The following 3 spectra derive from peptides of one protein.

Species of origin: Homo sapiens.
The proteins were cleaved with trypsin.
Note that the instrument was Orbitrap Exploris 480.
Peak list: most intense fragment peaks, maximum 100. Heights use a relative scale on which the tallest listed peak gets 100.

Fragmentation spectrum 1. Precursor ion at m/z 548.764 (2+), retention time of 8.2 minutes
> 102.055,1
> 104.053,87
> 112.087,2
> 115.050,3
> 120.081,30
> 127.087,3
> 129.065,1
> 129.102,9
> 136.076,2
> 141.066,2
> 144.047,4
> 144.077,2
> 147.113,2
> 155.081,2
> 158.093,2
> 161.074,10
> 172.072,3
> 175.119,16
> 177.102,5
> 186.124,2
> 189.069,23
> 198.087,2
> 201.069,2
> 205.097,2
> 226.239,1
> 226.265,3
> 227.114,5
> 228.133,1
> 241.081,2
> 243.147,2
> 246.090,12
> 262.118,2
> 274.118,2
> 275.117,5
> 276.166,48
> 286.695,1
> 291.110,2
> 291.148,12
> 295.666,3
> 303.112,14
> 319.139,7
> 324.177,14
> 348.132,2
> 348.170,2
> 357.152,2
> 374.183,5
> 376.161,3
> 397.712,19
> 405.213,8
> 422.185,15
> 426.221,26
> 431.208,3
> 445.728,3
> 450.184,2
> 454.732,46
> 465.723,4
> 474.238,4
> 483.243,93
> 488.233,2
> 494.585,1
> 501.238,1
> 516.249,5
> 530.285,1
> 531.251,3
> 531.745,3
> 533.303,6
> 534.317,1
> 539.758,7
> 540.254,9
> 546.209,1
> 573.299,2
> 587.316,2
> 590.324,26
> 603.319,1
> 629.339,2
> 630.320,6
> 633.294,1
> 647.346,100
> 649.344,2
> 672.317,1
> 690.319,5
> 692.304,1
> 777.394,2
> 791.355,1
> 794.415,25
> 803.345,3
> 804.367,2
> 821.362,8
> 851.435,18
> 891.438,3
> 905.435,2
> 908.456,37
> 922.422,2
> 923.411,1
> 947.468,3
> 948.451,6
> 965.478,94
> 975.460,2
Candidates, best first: {"MGGGFGGKETR": "99%"}
Peak annotations: 102.055 is immonium E | 104.053 is immonium M | 112.087 is immonium R-17 | 115.050 is internal GG | 120.081 is immonium F | 158.093 is y1-17 | 161.074 is a2 | 172.072 is internal GGG | 175.119 is y1 | 177.102 is internal GF-28 | 186.124 is internal GK | 189.069 is b2 | 205.097 is internal GF | 243.147 is internal GGK | 246.090 is b3 | 262.118 is internal GGF | 275.117 is a4 | 276.166 is y2 | 295.666 is y5^2 | 303.112 is b4 | 319.139 is internal GGGF | 324.177 is y6^2 | 397.712 is y7^2 | 405.213 is y3 | 422.185 is a5 | 426.221 is y8^2 | 445.728 is y9-18^2 | 450.184 is b5 | 454.732 is y9^2 | 474.238 is y10-18^2 | 483.243 is y10^2 | 533.303 is y4 | 539.758 is precursor-18^2 | 540.254 is precursor-17^2 | 546.209 is b7-18 | 573.299 is y5-17 | 590.324 is y5 | 629.339 is y6-18 | 630.320 is y6-17 | 647.346 is y6 | 777.394 is y7-17 | 794.415 is y7 | 803.345 is b9-18 | 821.362 is b9 | 851.435 is y8 | 891.438 is y9-17 | 908.456 is y9 | 947.468 is y10-18 | 948.451 is y10-17 | 965.478 is y10

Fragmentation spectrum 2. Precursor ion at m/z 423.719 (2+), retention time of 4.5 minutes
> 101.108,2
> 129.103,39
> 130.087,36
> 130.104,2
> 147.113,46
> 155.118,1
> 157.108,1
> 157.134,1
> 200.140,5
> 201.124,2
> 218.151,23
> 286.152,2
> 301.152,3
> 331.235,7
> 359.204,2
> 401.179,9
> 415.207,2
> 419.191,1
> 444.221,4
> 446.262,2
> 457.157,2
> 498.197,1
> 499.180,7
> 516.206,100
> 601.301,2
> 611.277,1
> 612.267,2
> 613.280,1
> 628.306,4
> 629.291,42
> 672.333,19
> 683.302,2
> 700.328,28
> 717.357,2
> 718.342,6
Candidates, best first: {"REDDIAK": "99%"}
Peak annotations: 101.108 is immonium K | 129.103 is y1-18 | 130.087 is y1-17 | 130.104 is y1-18 isotope | 147.113 is y1 | 200.140 is y2-18 | 201.124 is y2-17 | 218.151 is y2 | 286.152 is b2 | 331.235 is y3 | 401.179 is b3 | 415.207 is precursor-17^2 | 446.262 is y4 | 498.197 is b4-18 | 499.180 is b4-17 | 516.206 is b4 | 611.277 is b5-18 | 612.267 is b5-17 | 629.291 is b5 | 672.333 is a6 | 683.302 is b6-17 | 700.328 is b6

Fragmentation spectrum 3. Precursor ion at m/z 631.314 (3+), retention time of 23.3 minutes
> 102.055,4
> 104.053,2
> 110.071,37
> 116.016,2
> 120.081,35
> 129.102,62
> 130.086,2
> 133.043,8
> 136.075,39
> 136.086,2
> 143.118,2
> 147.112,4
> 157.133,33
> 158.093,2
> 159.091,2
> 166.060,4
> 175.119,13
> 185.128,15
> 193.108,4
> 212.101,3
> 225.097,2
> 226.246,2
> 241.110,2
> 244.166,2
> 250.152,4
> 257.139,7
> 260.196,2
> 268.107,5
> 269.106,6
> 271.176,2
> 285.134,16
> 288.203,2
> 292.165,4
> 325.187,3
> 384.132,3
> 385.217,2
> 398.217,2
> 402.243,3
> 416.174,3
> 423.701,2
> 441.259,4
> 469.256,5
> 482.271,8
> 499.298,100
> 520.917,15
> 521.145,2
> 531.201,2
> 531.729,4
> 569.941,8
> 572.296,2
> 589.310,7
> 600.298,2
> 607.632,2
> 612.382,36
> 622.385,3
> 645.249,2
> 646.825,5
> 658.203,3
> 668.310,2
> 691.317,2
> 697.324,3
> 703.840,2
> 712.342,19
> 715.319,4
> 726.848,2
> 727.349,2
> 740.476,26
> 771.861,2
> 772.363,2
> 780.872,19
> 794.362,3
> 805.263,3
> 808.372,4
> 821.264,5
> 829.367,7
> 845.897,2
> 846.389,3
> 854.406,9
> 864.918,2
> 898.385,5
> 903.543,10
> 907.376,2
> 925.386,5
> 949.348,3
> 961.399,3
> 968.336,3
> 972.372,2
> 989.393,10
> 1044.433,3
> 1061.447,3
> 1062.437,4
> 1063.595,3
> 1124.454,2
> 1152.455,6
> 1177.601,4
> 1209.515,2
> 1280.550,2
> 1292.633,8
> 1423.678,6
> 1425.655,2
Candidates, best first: {"ALFHMDNC(cam)YKIPNIR": "99%"}
Peak annotations: 104.053 is immonium M | 110.071 is immonium H | 120.081 is immonium F | 133.043 is immonium C(cam) | 136.075 is immonium Y | 157.133 is a2 | 158.093 is y1-17 | 175.119 is y1 | 185.128 is b2 | 212.101 is internal PN | 241.110 is internal HM-28 | 250.152 is y4^2 | 257.139 is internal FH-28 | 269.106 is internal HM | 271.176 is y2-17 | 285.134 is internal FH | 288.203 is y2 | 292.165 is internal YK | 325.187 is internal IPN | 384.132 is internal HMD | 385.217 is y3-17 | 398.217 is internal LFH | 402.243 is y3 | 416.174 is internal FHM | 441.259 is a4 | 469.256 is b4 | 482.271 is y4-17 | 499.298 is y4 | 520.917 is y12^3 | 521.145 is internal MDNC(cam) | 531.201 is internal FHMD | 569.941 is y13^3 | 572.296 is a5 | 589.310 is y9^2 | 600.298 is b5 | 607.632 is y14^3 | 612.382 is y5 | 646.825 is y10^2 | 697.324 is b11^2 | 712.342 is y11^2 | 715.319 is b6 | 740.476 is y6 | 771.861 is y12-18^2 | 772.363 is y12-17^2 | 780.872 is y12^2 | 794.362 is b13-17^2 | 829.367 is b7 | 845.897 is y13-17^2 | 854.406 is y13^2 | 903.543 is y7 | 961.399 is a8 | 972.372 is b8-17 | 989.393 is b8 | 1152.455 is b9 | 1177.601 is y9 | 1280.550 is b10 | 1292.633 is y10 | 1423.678 is y11

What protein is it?
Xanthine dehydrogenase/oxidase (XDH, P47989).

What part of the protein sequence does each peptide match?
REDDIAK (427-433), MGGGFGGKETR (795-805), ALFHMDNCYKIPNIR (882-896).

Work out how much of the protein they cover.
That is 33 of 1333 residues, so 2%.